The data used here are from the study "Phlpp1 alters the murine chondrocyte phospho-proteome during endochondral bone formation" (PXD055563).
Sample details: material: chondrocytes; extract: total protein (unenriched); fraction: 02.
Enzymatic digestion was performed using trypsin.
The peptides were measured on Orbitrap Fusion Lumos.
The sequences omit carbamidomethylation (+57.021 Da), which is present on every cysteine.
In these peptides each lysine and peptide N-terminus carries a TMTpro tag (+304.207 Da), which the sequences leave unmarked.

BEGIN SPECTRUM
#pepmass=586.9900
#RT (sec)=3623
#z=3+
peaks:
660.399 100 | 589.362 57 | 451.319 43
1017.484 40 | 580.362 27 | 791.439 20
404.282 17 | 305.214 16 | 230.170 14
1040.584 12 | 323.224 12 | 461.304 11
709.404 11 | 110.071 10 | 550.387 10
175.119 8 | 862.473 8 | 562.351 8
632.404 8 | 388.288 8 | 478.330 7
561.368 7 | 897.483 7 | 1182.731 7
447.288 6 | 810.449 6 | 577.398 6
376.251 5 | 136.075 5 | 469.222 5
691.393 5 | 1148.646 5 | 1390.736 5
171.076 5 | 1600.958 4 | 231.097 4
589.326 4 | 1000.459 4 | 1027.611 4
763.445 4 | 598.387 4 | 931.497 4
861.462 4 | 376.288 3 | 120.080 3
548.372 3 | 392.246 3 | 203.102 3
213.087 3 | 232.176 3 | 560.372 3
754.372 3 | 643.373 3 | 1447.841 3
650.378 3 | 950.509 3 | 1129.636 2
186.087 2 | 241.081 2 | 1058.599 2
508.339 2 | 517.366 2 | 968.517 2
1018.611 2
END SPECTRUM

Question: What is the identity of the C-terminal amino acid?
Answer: Residue: lysine (K).

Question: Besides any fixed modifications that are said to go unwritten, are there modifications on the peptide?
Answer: Nope.

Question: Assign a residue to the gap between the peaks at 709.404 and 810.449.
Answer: The separation is 101.045, consistent with threonine (T) at residue mass 101.048.

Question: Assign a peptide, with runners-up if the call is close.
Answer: VGQAMASTEEK (secure)

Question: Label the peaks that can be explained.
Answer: 451.319 -> y1, 580.362 -> y2, 709.404 -> y3, 810.449 -> y4, 897.483 -> y5, 968.517 -> y6, 404.282 -> b1, 461.304 -> b2, 589.362 -> b3, 660.399 -> b4, 791.439 -> b5, 862.473 -> b6, 562.351 -> y2-18, 691.393 -> y3-18, 950.509 -> y6-18, 643.373 -> b4-17, 931.497 -> b7-18, 376.288 -> a1, 561.368 -> a3, 632.404 -> a4, 763.445 -> a5, 186.087 -> internal-GQ, 203.102 -> internal-TE-28, 213.087 -> internal-TE-18, 231.097 -> internal-TE, 305.214 -> cleaved tag

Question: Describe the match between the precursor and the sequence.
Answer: The calculated value is m/z 586.9899, and the resulting error is +0.2 ppm.

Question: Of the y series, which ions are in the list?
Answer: y1, y2, y3, y4, y5 and y6.